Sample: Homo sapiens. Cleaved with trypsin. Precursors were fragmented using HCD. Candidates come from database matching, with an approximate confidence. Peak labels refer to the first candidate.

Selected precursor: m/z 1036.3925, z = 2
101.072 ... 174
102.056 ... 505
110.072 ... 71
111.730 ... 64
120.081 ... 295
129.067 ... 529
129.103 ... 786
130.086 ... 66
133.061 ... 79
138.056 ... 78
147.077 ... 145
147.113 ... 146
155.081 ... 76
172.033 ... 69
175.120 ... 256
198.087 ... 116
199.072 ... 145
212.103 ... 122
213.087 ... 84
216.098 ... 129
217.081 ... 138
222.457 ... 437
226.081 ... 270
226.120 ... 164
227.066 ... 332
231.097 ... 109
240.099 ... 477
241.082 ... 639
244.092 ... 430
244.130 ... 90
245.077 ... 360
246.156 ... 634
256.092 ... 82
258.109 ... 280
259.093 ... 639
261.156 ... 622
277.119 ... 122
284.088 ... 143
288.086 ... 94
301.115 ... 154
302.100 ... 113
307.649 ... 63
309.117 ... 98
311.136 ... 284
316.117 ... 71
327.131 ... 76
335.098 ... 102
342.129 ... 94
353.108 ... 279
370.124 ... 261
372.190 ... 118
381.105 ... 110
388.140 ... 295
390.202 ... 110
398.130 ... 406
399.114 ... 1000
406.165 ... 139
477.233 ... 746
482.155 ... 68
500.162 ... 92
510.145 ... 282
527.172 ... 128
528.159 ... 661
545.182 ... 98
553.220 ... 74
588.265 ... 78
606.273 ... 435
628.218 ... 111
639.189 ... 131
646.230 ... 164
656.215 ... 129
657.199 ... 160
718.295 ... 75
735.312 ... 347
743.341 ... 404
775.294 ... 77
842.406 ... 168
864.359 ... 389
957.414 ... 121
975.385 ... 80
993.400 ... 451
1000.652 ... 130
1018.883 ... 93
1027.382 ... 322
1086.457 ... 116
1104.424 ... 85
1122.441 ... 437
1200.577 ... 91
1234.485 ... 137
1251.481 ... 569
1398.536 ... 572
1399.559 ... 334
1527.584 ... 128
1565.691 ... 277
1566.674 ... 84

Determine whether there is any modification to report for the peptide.
No.

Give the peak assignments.
- a(1), 101.072
- imm. E, 102.056
- imm. F, 120.081
- y(1)-H2O, 129.103
- y(1)-NH3, 130.086
- y(1), 147.113
- ES-H2O internal, 199.072
- a(2), 216.098
- ES internal, 217.081
- b(2)-H2O, 226.081
- b(2)-NH3, 227.066
- EE-CO internal, 231.097
- EE-H2O internal, 241.082
- b(2), 244.092
- y(2)-NH3, 244.130
- DE internal, 245.077
- EE internal, 259.093
- y(2), 261.156
- EF internal, 277.119
- b(3)-NH3, 284.088
- b(3), 301.115
- GDE internal, 302.100
- y(3)-H2O, 372.190
- y(3), 390.202
- b(4)-H2O, 398.130
- b(4)-NH3, 399.114
- y(4), 477.233
- b(5)-H2O, 527.172
- b(5)-NH3, 528.159
- b(5), 545.182
- y(9)-NH3^2+, 553.220
- y(5)-H2O, 588.265
- y(5), 606.273
- b(6)-H2O, 656.215
- b(6)-NH3, 657.199
- y(6)-NH3, 718.295
- y(6), 735.312
- y(7), 864.359
- y(8)-H2O, 975.385
- y(8), 993.400
- parent-H2O^2+, 1027.382
- y(9)-H2O, 1104.424
- y(9), 1122.441
- y(10), 1251.481
- y(11), 1398.536
- y(12), 1527.584

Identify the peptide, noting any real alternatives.
1. QDGDEEFEEEEEESENK (secure, 99%)